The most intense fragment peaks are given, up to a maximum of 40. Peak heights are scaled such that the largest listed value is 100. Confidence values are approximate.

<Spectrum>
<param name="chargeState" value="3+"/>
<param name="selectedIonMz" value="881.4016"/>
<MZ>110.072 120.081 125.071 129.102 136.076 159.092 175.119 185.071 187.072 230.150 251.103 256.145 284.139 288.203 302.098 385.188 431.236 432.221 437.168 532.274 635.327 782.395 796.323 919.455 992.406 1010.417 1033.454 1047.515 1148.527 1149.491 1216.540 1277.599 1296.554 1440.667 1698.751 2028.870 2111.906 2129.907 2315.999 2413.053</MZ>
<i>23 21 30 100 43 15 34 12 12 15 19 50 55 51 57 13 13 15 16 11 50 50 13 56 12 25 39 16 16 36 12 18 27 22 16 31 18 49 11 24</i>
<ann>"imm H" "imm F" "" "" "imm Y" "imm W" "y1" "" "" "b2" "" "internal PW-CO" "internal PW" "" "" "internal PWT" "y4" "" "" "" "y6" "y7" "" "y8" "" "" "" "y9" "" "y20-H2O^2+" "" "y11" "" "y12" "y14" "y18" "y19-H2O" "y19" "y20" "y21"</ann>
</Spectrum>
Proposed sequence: TKPWTGGTDEEYETQHFGFGAQR, 0.99
Modifications: none; Monoisotopic mass: 2641.1833 Da; Explained intensity: 59%; Backbone bonds with an ion: 13 of 22; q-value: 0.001

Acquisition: Organisms in this study: Spodoptera frugiperda and Trichoplusia ni. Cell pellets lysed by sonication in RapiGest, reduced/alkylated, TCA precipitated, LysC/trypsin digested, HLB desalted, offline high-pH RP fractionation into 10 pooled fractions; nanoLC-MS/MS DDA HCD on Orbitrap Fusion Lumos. Conditions of this sample: strain: Sf21; material: cells; extract: tryptic peptides, high pH reversed-phase prefractionated; method: MaxQuant Andromeda peak list, HCD FTMS. For digestion, trypsin was used. The peak lists were processed by MaxQuant, which moves fragments of known charge to their 1+ m/z.